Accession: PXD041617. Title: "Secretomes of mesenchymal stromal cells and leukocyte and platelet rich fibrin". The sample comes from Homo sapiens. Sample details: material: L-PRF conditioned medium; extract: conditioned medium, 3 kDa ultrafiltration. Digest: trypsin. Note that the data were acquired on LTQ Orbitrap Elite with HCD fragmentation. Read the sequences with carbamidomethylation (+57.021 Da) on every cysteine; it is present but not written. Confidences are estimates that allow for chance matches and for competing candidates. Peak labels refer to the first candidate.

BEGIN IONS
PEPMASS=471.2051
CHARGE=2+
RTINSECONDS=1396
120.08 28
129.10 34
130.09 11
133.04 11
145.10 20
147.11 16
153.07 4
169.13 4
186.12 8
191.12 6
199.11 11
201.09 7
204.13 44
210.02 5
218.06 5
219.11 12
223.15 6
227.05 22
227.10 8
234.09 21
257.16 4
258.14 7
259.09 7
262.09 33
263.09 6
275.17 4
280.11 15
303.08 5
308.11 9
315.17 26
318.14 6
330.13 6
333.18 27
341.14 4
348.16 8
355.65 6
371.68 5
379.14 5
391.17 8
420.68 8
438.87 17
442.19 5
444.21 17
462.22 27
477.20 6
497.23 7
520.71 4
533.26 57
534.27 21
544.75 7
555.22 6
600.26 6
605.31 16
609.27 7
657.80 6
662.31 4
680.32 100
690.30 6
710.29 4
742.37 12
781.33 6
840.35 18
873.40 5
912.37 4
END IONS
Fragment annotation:
120.08	immonium F
129.10	y_1-H2O
130.09	y_1-NH3
133.04	immonium C(cam)
147.11	y_1
186.12	y_2-H2O
191.12	int. FA-CO
201.09	int. AE
204.13	y_2
219.11	int. FA
234.09	a_2
259.09	int. EE
262.09	b_2
280.11	int. CF-CO
308.11	int. CF
315.17	y_3-H2O
330.13	int. AEE
333.18	y_3
348.16	int. FAE
379.14	int. CFA
420.68	y_7++
444.21	y_4-H2O
462.22	y_4
477.20	int. FAEE
533.26	y_5
662.31	y_6-H2O
680.32	y_6
840.35	y_7
Shortlist: {"TCFAEEGK": 0.99}
Molecular formula: C39H60N10O15S
Calculated monoisotopic mass: 940.3960 Da
Intensity explained: 67%
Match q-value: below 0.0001
From protein: Albumin (ALB, P02768)
Taxon: Homo sapiens
Neutral mass: 940.396 Da
Peptide ends: one end was not made by the enzyme
Residues the ladder does not order: none